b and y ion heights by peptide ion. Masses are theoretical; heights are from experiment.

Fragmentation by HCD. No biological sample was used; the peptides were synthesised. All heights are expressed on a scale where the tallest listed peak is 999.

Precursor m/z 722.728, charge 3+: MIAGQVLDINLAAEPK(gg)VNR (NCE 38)
| 175.119 | 110 | "y1"
| 245.132 | 240 | "b2"
| 289.162 | 70 | "y2"
| 316.169 | 50 | "b3"
| 364.214 | 170 | "y5(2+)"
| 373.190 | 10 | "b4"
| 388.230 | 80 | "y3"
| 501.249 | 60 | "b5"
| 600.317 | 110 | "b6"
| 630.368 | 50 | "y4"
| 713.401 | 30 | "b7"
| 727.421 | 999 | "y5"
| 828.428 | 130 | "b8"
| 856.464 | 210 | "y6"
| 927.501 | 509 | "y7"
| 941.512 | 30 | "b9"
| 998.538 | 490 | "y8"
| 1055.555 | 40 | "b10"
| 1111.622 | 140 | "y9"
| 1225.665 | 200 | "y10"
| 1338.749 | 70 | "y11"
| 1453.776 | 80 | "y12"
| 1566.860 | 30 | "y13"

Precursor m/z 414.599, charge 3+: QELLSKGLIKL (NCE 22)
| 132.102 | 150 | "y1"
| 258.108 | 60 | "b2"
| 260.197 | 130 | "y2"
| 272.197 | 20 | "y5(2+)"
| 336.244 | 120 | "y6(2+)"
| 371.193 | 30 | "b3"
| 373.281 | 140 | "y3"
| 379.760 | 999 | "y7(2+)"
| 436.302 | 909 | "y8(2+)"
| 486.365 | 20 | "y4"
| 491.800 | 10 | "b9(2+)"
| 492.844 | 619 | "y9(2+)"
| 543.386 | 260 | "y5"
| 555.848 | 190 | "b10(2+)"
| 557.366 | 140 | "y10(2+)"
| 671.481 | 30 | "y6"
| 758.513 | 60 | "y7"
| 871.598 | 20 | "y8"
| 982.593 | 20 | "b9"

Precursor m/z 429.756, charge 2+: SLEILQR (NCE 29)
| 175.119 | 220 | "y1"
| 201.123 | 410 | "b2"
| 303.178 | 130 | "y2"
| 330.166 | 210 | "b3"
| 416.262 | 260 | "y3"
| 443.250 | 60 | "b4"
| 529.346 | 380 | "y4"
| 658.388 | 999 | "y5"

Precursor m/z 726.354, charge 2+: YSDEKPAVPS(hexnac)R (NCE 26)
| 366.130 | 60 | "b3"
| 415.224 | 20 | "y6(2+)"
| 479.272 | 90 | "y7(2+)"
| 495.172 | 290 | "b4"
| 543.793 | 130 | "y8(2+)"
| 562.283 | 230 | "y3"
| 601.307 | 110 | "y9(2+)"
| 623.267 | 200 | "b5"
| 644.823 | 60 | "y10(2+)"
| 661.352 | 20 | "y4"
| 829.441 | 999 | "y6"
| 890.425 | 130 | "b8"
| 957.536 | 50 | "y7"

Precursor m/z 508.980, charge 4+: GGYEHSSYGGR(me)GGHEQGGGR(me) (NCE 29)
| 189.135 | 20 | "y1"
| 278.114 | 180 | "b3"
| 303.178 | 120 | "y3"
| 360.199 | 849 | "y4"
| 427.187 | 30 | "b13(3+)"
| 439.213 | 90 | "y13(3+)"
| 468.224 | 110 | "y14(3+)"
| 472.873 | 120 | "b14(3+)"
| 488.258 | 320 | "y5"
| 497.235 | 779 | "y15(3+)"
| 515.887 | 200 | "b15(3+)"
| 542.921 | 999 | "y16(3+)"
| 544.215 | 120 | "b5"
| 558.573 | 280 | "b16(3+)"
| 576.784 | 190 | "y12(2+)"
| 577.580 | 40 | "b17(3+)"
| 585.935 | 310 | "y17(3+)"
| 617.300 | 130 | "y6"
| 631.247 | 40 | "b6"
| 640.276 | 140 | "b13(2+)"
| 658.316 | 110 | "y13(2+)"
| 701.832 | 180 | "y14(2+)"
| 708.806 | 629 | "b14(2+)"
| 745.348 | 320 | "y15(2+)"
| 773.327 | 270 | "b15(2+)"

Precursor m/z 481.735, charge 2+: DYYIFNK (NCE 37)
| 147.113 | 300 | "y1"
| 261.156 | 999 | "y2"
| 279.098 | 270 | "b2"
| 408.224 | 879 | "y3"
| 424.221 | 50 | "y6(2+)"
| 442.161 | 40 | "b3"
| 521.308 | 330 | "y4"
| 684.372 | 280 | "y5"

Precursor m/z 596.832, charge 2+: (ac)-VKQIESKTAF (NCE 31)
| 166.086 | 250 | "y1"
| 237.123 | 220 | "y2"
| 270.181 | 180 | "b2"
| 338.171 | 70 | "y3"
| 398.240 | 290 | "b3"
| 462.245 | 30 | "y8(2+)"
| 466.266 | 130 | "y4"
| 478.774 | 130 | "b8(2+)"
| 511.324 | 200 | "b4"
| 514.293 | 200 | "b9(2+)"
| 526.293 | 999 | "y9(2+)"
| 553.298 | 340 | "y5"
| 640.366 | 90 | "b5"
| 682.341 | 370 | "y6"
| 727.398 | 50 | "b6"
| 795.425 | 450 | "y7"
| 855.493 | 150 | "b7"
| 923.483 | 270 | "y8"
| 956.541 | 70 | "b8"
| 1027.578 | 50 | "b9"
| 1051.578 | 80 | "y9"

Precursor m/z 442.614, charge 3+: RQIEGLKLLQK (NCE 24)
| 147.113 | 714 | "y1"
| 264.150 | 71 | "b4(2+)"
| 275.171 | 71 | "y2"
| 285.167 | 143 | "b2"
| 315.221 | 214 | "y5(2+)"
| 388.255 | 214 | "y3"
| 398.251 | 428 | "b3"
| 400.274 | 999 | "y7(2+)"
| 469.793 | 500 | "b8(2+)"
| 501.340 | 571 | "y4"
| 526.335 | 500 | "b9(2+)"
| 527.294 | 714 | "b4"
| 584.315 | 571 | "b5"
| 590.364 | 500 | "b10(2+)"
| 629.434 | 357 | "y5"
| 697.399 | 999 | "b6"
| 799.540 | 143 | "y7"
| 825.494 | 143 | "b7"

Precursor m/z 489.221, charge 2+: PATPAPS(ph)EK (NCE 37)
| 147.113 | 100 | "y1"
| 169.097 | 999 | "b2"
| 270.145 | 410 | "b3"
| 276.155 | 50 | "y2"
| 438.235 | 30 | "b5"
| 540.207 | 40 | "y4"
| 708.296 | 60 | "y6"
| 809.344 | 20 | "y7"

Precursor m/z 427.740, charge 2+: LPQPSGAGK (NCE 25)
| 204.134 | 20 | "y2"
| 211.144 | 60 | "b2"
| 322.672 | 20 | "y7(2+)"
| 332.193 | 10 | "y4"
| 339.203 | 40 | "b3"
| 371.198 | 999 | "y8(2+)"
| 419.225 | 30 | "y5"
| 516.278 | 350 | "y6"
| 644.336 | 80 | "y7"
| 741.389 | 80 | "y8"

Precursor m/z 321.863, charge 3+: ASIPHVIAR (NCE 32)
| 159.076 | 50 | "b2"
| 175.119 | 190 | "y1"
| 246.156 | 70 | "y2"
| 298.187 | 869 | "y5(2+)"
| 346.714 | 370 | "y6(2+)"
| 359.240 | 420 | "y3"
| 458.309 | 999 | "y4"
| 595.367 | 450 | "y5"
| 605.341 | 10 | "b6"
| 692.420 | 490 | "y6"

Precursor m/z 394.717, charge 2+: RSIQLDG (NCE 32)
| 191.066 | 230 | "y2"
| 243.145 | 50 | "b4(2+)"
| 244.140 | 60 | "b2"
| 304.150 | 20 | "y3"
| 357.224 | 509 | "b3"
| 485.283 | 999 | "b4"
| 598.367 | 140 | "b5"
| 713.394 | 40 | "b6"